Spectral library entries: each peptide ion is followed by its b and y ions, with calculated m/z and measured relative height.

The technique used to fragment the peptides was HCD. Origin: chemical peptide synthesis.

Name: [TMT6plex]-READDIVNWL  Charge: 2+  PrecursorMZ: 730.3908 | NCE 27
318.18 22 y2
386.27 2 b1
408.71 30 b5^2
432.22 12 y3
465.25 9 b6^2
514.78 23 b7^2
531.29 3 y4
571.80 100 b8^2
644.38 6 y5
664.84 95 b9^2
701.38 17 b4
759.40 2 y6
816.40 19 b5
929.49 8 b6
1028.56 25 b7
1142.60 33 b8

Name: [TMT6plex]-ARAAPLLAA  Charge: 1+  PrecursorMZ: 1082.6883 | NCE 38
274.18 10 y3
301.21 48 b1
457.31 100 b2
484.31 35 y5
528.35 42 b3
599.38 48 b4
809.52 19 b6
922.60 16 b7
993.64 23 b8

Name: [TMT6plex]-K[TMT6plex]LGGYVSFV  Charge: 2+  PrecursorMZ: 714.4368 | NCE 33
265.15 13 y2
352.19 3 y3
407.78 6 b4^2
489.31 47 b5^2
538.85 67 b6^2
582.36 100 b7^2
587.43 6 b1
655.90 36 b8^2
700.51 3 b2
757.53 1 b3
814.56 2 b4
977.62 9 b5
1076.69 7 b6
1163.72 6 b7

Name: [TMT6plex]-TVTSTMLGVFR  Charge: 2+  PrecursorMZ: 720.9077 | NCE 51
175.12 100 y1
322.19 17 y2
331.22 95 b1
412.23 1 y7^2
421.26 5 y3
430.29 54 b2
478.28 10 y4
531.33 41 b3
591.36 9 y5
618.37 48 b4
719.41 55 b5
722.40 5 y6
823.45 5 y7
850.45 16 b6
910.48 3 y8
963.54 2 b7
1011.53 2 y9
1020.56 2 b8
1110.60 2 y10

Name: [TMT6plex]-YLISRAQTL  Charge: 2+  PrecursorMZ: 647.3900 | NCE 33
132.10 12 y1
233.15 50 y2
361.21 7 y3
393.23 100 b1
431.77 48 b5^2
467.29 14 b6^2
506.32 58 b2
531.32 56 b7^2
581.84 66 b8^2
588.35 7 y5
619.40 82 b3
675.38 41 y6
706.43 22 b4
788.46 53 y7
862.53 4 b5
901.55 86 y8
933.57 4 b6
1061.63 5 b7

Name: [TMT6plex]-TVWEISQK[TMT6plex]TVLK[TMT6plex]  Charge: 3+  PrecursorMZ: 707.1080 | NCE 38
331.22 63 b1
376.28 100 y1
430.29 61 b2
489.36 53 y2
523.87 18 y5^2
587.90 11 y6^2
588.43 23 y3
616.37 23 b3
631.42 44 y7^2
687.96 40 y8^2
689.48 37 y4
715.92 28 b8^2
745.41 53 b4
752.48 28 y9^2
766.45 28 b9^2
815.98 30 b10^2
845.52 51 y10^2
858.49 23 b5
872.52 18 b11^2
895.05 26 y11^2
1073.58 5 b7
1261.82 11 y7

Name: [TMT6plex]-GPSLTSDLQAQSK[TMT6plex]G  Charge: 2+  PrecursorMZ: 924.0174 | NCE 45
287.19 100 b1
384.24 12 b2
433.30 35 y2
471.28 84 b3
520.33 48 y3
584.36 46 b4
648.39 21 y4
685.41 23 b5
719.42 21 y5
772.44 10 b6
847.48 7 y6
887.47 96 b7
960.57 6 y7
1000.55 13 b8
1075.59 2 y8
1128.61 15 b9
1162.63 2 y9
1199.65 5 b10

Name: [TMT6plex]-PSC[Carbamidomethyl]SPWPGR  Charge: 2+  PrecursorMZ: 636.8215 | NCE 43
175.12 100 y1
232.14 7 y2
329.19 55 y3
414.26 21 b2
515.27 5 y4
574.29 36 b3
612.33 30 y5
661.32 73 b4
699.36 12 y6
758.37 4 b5
859.39 7 y7
944.45 13 b6
946.42 10 y8

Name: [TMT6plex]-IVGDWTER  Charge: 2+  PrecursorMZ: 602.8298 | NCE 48
175.12 100 y1
304.16 12 y2
343.25 58 b1
405.21 9 y3
442.32 21 b2
499.34 15 b3
591.29 68 y4
614.37 92 b4
706.32 2 y5
763.34 6 y6
800.45 5 b5
862.41 9 y7

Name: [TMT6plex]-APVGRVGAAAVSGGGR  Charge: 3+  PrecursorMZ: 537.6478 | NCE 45
175.12 54 y1
232.14 5 y2
289.16 7 y3
301.21 100 b1
346.18 23 y4
355.73 19 b5^2
398.26 13 b2
433.22 58 y5
433.77 2 b7^2
497.33 52 b3
504.81 28 b9^2
529.30 2 y12^2
532.28 33 y6
540.33 46 b10^2
554.35 20 b4
557.81 6 y13^2
589.86 10 b11^2
603.32 40 y7
607.34 4 y14^2
633.38 7 b12^2
655.87 38 y15^2
661.89 6 b13^2
674.36 40 y8
690.40 6 b14^2
718.91 12 b15^2
745.40 20 y9
802.42 81 y10
901.48 49 y11
937.58 5 b8
1008.62 3 b9
1057.59 1 y12

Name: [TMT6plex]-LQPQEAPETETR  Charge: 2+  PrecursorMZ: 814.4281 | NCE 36
175.12 16 y1
276.17 46 y2
343.25 69 b1
405.21 3 y3
471.31 100 b2
506.26 21 y4
568.37 1 b3
579.28 3 y10^2
696.42 8 b4
732.35 20 y6
803.39 29 y7
825.47 27 b5
896.50 28 b6
932.43 7 y8
1060.49 5 y9
1122.60 7 b8
1157.54 84 y10
1223.65 3 b9
1285.60 17 y11
1352.69 8 b10

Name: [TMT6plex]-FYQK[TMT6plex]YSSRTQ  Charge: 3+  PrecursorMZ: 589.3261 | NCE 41
147.08 49 y1
248.12 26 y2
377.24 72 b1
404.23 9 y3
491.26 15 y4
513.31 100 b4^2
540.30 52 b2
549.81 13 y7^2
578.29 32 y5
594.84 41 b5^2
613.84 16 y8^2
638.36 38 b6^2
668.36 53 b3
681.88 32 b7^2
695.37 44 y9^2
1098.61 11 y7
1226.67 7 y8